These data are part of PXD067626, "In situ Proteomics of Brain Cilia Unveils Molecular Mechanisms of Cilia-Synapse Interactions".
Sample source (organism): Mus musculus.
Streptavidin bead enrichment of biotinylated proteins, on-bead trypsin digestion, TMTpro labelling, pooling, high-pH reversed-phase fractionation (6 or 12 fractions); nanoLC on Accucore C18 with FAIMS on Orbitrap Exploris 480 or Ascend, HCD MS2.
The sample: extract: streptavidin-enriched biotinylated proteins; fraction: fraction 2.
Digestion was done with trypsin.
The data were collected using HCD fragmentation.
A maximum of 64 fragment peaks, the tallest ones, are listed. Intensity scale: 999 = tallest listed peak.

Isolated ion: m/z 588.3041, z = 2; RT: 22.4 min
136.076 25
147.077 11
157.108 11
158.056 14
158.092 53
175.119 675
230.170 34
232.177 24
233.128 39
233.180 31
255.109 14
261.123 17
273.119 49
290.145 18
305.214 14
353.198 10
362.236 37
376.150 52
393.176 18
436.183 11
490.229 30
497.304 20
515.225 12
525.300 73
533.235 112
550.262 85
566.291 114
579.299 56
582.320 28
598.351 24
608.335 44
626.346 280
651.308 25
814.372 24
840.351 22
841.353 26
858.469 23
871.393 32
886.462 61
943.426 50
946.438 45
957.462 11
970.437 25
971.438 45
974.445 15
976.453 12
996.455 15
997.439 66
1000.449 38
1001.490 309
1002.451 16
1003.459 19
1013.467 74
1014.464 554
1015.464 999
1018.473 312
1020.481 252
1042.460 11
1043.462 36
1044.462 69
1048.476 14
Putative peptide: (+304.21)-GYTPYDR (confidence 98%)
PTMs: a TMTpro tag on the N-terminus; Calculated mass: 1174.5943 Da; Precursor mass error: -0.6 ppm; Share of listed intensity explained: 40%; Bonds covered: 5 of 6; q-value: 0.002; Measured neutral mass: 1174.594 Da; Cleavage: one end was not made by the enzyme
Peak annotations: 136.076 [Y immonium] | 157.108 [y1-H2O] | 158.092 [y1-NH3] | 175.119 [y1] | 273.119 [y2-NH3] | 290.145 [y2] | 305.214 [whole tag] | 362.236 [b1] | 376.150 [internal PYD] | 436.183 [y3-NH3] | 497.304 [a2] | 525.300 [b2] | 533.235 [y4-NH3] | 550.262 [y4] | 579.299 [p-H2O^2] | 598.351 [a3] | 608.335 [b3-H2O] | 626.346 [b3] | 651.308 [y5] | 814.372 [y6] | 858.469 [a5] | 886.462 [b5] | 1001.490 [b6]